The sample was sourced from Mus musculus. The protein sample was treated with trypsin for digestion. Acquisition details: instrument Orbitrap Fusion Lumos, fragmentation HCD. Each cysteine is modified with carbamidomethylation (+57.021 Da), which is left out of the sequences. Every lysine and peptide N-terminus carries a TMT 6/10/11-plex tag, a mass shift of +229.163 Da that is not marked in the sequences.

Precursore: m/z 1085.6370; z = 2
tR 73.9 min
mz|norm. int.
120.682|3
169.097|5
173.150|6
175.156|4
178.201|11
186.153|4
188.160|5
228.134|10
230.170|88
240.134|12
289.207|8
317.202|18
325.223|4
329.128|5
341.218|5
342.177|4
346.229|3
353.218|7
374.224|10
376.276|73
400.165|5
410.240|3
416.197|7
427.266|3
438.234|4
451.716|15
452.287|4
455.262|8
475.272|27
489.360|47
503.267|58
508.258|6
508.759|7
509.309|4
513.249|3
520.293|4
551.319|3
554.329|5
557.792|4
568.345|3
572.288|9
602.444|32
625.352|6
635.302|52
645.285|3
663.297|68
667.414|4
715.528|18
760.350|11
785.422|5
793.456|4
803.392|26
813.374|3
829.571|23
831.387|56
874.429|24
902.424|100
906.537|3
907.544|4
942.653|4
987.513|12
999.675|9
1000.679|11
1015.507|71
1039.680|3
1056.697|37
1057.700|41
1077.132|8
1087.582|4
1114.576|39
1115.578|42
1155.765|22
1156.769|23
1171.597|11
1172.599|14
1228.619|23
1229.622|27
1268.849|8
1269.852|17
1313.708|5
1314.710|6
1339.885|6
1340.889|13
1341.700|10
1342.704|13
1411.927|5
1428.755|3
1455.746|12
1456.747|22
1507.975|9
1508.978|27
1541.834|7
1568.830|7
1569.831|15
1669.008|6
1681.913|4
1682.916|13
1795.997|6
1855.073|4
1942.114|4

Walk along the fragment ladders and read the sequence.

The precursor's neutral mass is 2169.259 Da, given m/z 1085.6370 and charge 2+.

y series from the C-terminal end, starting value H2O + H+ (19.018):
y1 376.276: +357.258 = K(+229.16)
y2 489.360: +113.084 = L/I
y3 602.444: +113.084 = L/I
y4 715.528: +113.084 = L/I
y5 829.571: +114.043 = N
y6 942.653: +113.082 = L/I
y7 999.675: +57.022 = G
y8 1056.697: +57.022 = G
y9 1155.765: +99.068 = V
y10 1268.849: +113.084 = L/I
y11 1339.885: +71.036 = A
y13 1507.975: +168.090 = possibly A + P (order not shown)
Taking the last y ion from MH+ leaves 662.29 = a gap that this step does not resolve

b series, read from the N-terminus, starting from a proton (1.007):
b1 317.202: +316.195 = S with the terminal +229.16
b2 374.224: +57.022 = G
b3 503.267: +129.043 = E
b4 663.297: +160.030 = C(+57.02)
b5 760.350: +97.053 = P
b6 831.387: +71.037 = A
b7 902.424: +71.037 = A
b8 1015.507: +113.083 = L/I
b9 1114.576: +99.069 = V
b10 1171.597: +57.021 = G
b11 1228.619: +57.022 = G
b12 1341.700: +113.081 = L/I
b13 1455.746: +114.046 = N
b14 1568.830: +113.084 = L/I
b15 1681.913: +113.083 = L/I
Taking water and the last b ion from MH+ leaves 470.34 = possibly K(+229.16) + L/I (order not shown)

The matching peptide is SGECPAALVGGINLLLK; 2169.260 Da is its calculated mass. These steps cannot tell L from I.

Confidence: firm
Matched peaks:
376.276,y1+
489.360,y2+
602.444,y3+
715.528,y4+
829.571,y5+
942.653,y6+
999.675,y7+
1056.697,y8+
1155.765,y9+
1268.849,y10+
1339.885,y11+
1507.975,y13+
317.202,b1+
374.224,b2+
503.267,b3+
663.297,b4+
760.350,b5+
831.387,b6+
902.424,b7+
1015.507,b8+
1114.576,b9+
1171.597,b10+
1228.619,b11+
1341.700,b12+
1455.746,b13+
1568.830,b14+
1681.913,b15+
1039.680,y8-NH3+
645.285,b4-H2O+
813.374,b6-H2O+
289.207,a1+
346.229,a2+
475.272,a3+
635.302,a4+
803.392,a6+
874.429,a7+
987.513,a8+
1313.708,a12+
1077.132,prec-NH3++
169.097,int(PA)
228.134,int(IN)
240.134,int(PAA)
329.128,int(CPA)
341.218,int(INL)
342.177,int(GGIN)
353.218,int(PAAL)
400.165,int(CPAA)
452.287,int(PAALV)
509.309,int(PAALVG)
230.170,tag ion
1000.679,y7+ M+1
1057.700,y8+ M+1
1115.578,b9+ M+1
1156.769,y9+ M+1
1172.599,b10+ M+1
1229.622,b11+ M+1
1314.710,a12+ M+1
1342.704,b12+ M+1